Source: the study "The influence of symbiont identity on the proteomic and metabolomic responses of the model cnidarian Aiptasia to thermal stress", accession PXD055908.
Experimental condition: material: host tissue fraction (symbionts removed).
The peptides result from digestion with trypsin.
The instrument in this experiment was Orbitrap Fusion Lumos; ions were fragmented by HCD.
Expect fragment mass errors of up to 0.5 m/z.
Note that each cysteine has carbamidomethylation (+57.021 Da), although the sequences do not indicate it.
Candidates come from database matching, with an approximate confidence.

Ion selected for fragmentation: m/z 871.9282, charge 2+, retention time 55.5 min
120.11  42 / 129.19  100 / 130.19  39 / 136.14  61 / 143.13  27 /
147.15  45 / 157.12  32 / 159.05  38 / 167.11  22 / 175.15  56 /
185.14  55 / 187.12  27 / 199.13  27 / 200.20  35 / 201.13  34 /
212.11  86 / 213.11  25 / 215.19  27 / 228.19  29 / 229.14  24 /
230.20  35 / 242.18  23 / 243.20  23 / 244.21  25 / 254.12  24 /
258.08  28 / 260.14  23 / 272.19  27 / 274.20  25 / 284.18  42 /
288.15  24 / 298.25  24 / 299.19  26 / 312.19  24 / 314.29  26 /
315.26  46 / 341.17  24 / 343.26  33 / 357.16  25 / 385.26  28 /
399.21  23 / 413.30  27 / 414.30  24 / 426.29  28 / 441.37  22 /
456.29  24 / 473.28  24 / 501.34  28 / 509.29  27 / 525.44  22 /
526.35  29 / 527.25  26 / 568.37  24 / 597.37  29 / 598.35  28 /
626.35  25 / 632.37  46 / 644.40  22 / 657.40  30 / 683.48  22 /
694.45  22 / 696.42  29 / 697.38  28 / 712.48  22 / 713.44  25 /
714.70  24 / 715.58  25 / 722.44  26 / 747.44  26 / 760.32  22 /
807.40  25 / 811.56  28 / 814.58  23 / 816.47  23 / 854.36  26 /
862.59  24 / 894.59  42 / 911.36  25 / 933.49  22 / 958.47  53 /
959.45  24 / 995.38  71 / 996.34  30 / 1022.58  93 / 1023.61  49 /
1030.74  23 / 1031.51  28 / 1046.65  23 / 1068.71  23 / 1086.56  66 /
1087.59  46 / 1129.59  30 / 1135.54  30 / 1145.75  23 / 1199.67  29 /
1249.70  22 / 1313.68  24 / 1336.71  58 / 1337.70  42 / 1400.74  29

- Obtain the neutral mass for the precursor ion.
  Applying (m/z − 1.00728) × 2 yields 1741.842 Da.

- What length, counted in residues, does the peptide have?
  It contains 15 residues.

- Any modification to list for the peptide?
  Yes; oxidation on M12.

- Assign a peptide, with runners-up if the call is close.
  ASAISNIQFDQM[Oxidation]FVR
Match probability: 0.99

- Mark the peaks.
  Imm-F	120.11
y1-H2O	157.12
b2	159.05
y1	175.15
b3-H2O	212.11
b3	230.20
y2	274.20
a4	315.26
b4	343.26
b6-H2O	526.35
y4	568.37
b7	657.40
y5	696.42
y6	811.56
y7	958.47
y7 isotope	959.45
y8	1086.56
y8 isotope	1087.59
y9	1199.67
y10	1313.68
y11	1400.74

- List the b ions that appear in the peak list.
  b2, b3, b4 and b7.